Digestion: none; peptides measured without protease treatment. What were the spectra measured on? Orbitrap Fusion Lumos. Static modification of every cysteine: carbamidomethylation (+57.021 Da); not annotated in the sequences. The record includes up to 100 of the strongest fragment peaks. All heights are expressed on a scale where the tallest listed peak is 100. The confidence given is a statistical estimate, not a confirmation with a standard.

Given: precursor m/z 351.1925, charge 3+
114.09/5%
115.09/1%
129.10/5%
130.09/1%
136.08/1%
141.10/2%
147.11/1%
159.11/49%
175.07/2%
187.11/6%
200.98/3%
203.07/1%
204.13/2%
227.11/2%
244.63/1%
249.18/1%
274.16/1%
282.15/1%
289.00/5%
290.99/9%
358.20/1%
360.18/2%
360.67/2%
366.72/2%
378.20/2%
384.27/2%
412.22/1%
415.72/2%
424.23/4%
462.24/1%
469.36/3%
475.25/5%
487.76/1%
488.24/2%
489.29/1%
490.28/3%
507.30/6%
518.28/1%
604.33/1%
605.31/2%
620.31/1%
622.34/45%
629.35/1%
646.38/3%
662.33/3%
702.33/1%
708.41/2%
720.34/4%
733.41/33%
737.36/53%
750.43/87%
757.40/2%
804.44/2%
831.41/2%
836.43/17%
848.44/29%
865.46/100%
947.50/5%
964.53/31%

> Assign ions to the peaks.
y1-H2O 129.10
y1-NH3 130.09
y1 147.11
a2 159.11
internal DS-CO 175.07
b2 187.11
internal DS 203.07
y2 204.13
y6-H2O^2 366.72
b7-H2O^2 415.72
y7-H2O^2 424.23
y4-H2O 489.29
y4-NH3 490.28
y4 507.30
y5-NH3 646.38
y6-NH3 733.41
y6 750.43
b7-NH3 831.41
b7 848.44
y7 865.46
y8-NH3 947.50
y8 964.53

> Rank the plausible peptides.
* SVDSRFRGK [0.99]

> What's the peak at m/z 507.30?
m/z 507.30 is assigned as y4, that is, the last 4 residues (FRGK), charge 1+.

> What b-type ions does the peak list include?
b2 and b7.

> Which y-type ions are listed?
y1, y2, y4, y6, y7 and y8.